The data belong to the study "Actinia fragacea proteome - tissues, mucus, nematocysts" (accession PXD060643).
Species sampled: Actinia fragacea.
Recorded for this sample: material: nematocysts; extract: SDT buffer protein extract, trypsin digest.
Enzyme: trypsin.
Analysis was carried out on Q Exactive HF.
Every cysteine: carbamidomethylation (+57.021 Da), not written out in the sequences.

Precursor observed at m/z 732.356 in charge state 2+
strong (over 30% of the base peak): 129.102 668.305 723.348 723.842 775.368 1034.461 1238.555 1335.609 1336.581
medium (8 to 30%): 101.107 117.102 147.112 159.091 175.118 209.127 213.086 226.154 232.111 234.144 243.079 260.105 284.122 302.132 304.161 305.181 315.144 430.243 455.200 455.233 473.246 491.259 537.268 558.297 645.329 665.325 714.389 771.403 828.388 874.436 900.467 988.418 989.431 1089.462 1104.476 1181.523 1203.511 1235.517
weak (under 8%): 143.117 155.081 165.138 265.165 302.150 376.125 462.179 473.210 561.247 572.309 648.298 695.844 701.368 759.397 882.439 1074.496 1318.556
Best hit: unknown
Measured neutral mass: 1462.697 Da